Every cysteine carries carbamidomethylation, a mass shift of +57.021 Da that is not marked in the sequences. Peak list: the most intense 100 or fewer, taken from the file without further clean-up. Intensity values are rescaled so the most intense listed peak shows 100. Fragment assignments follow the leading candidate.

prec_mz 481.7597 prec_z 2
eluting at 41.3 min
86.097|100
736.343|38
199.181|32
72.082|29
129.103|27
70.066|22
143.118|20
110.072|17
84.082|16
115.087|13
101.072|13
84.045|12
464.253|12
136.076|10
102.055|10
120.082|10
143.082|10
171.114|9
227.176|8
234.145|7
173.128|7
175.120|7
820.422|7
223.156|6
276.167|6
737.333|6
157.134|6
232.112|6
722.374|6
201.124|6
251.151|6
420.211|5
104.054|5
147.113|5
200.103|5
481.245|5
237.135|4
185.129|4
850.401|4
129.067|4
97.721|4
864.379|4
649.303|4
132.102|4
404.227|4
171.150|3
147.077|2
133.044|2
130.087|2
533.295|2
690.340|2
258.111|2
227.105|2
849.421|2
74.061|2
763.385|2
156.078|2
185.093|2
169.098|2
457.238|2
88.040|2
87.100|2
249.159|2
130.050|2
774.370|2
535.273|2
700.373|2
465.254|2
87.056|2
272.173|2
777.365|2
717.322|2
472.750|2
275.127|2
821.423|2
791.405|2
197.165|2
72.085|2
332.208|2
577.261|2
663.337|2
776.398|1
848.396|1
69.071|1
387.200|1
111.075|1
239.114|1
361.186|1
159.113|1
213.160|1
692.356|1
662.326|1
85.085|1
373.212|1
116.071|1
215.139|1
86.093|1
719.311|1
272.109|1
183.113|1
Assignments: imm. T (74.061); imm. L/I (86.097); imm. N (87.056); imm. L/I M+1 (87.100); imm. M (104.054); y1 (175.120); a2 (199.181); b2 (227.176); y4-NH3 (387.200); y4 (404.227); prec-H2O(2+) (472.750); y5 (535.273); y7-NH3 (719.311); y7 (736.343); y8 (849.421)
Peptide: IISNMATGR - 98%
Modified residues: none
Calculated monoisotopic mass: 961.5015 Da
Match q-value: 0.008
Protein: Clathrin/coatomer adaptor adaptin-like N-terminal domain-containing protein (NEMVEDRAFT_v1g134675, A7SW11)
Position in protein: 44-52
Organism: Nematostella vectensis
Order not shown by the fragments: S3-N4, A6-G8

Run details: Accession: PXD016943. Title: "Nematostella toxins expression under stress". Sample: Nematostella vectensis. Experimental condition: material: whole polyps (3 females pooled); strain: North Carolina population; treatment: control (20 °C, normal conditions). Proteins were digested with trypsin. Instrument: Q Exactive, HCD.